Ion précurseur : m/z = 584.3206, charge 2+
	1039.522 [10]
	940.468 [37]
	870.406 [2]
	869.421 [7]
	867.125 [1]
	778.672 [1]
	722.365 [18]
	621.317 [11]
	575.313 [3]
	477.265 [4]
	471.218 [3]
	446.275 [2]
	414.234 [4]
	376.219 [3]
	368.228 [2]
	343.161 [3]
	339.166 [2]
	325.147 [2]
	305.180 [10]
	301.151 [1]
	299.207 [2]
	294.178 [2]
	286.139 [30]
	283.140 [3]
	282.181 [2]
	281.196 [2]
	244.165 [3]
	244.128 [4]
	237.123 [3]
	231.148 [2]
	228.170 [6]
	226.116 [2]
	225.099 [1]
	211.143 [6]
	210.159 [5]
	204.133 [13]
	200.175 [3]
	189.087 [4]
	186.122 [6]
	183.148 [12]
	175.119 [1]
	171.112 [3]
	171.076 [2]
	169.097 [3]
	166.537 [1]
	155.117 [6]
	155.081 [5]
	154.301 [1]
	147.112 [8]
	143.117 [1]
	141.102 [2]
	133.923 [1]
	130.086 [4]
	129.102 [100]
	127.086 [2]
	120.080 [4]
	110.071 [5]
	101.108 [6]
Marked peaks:
ion	m/z
y1 +K	147.112
y2 +G	204.133
y3 +T	305.180
y4 +A	376.219
y5 +T	477.265
y7 +GS	621.317
y8 +T	722.365
y10 +AF	940.468
b2 +KV	228.170
b3 +A	299.207
b4 +F	446.275
y1-H2O	129.102
y1-NH3	130.086
y2-H2O	186.122
b2-H2O	210.159
b2-NH3	211.143
b3-H2O	281.196
b3-NH3	282.181
a1	101.108
a2	200.175
precursor-H2O^2	575.313
int VA-CO	143.117
int ST-H2O	171.076
int VA	171.112
int ST	189.087
imm(F)	120.080
Candidates:
1. KVAFTGSTATGK | very high
Chemical formula: C51H86N14O17; Matched intensity: 67%; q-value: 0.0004; Order not shown by the fragments: K1-V2, G6-S7

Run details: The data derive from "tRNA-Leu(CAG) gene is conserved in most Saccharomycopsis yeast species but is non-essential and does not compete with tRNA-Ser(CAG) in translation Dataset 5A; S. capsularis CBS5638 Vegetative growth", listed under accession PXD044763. Source species: Saccharomycopsis capsularis. Sample conditions: strain: CBS5638; material: cells; time: 3 days (vegetative growth); medium: YPD agar. Digestion was done with trypsin. MS/MS acquired on Q Exactive. These are deconvoluted peaks, so an ion of higher charge, the precursor included, can appear at its 1+ m/z.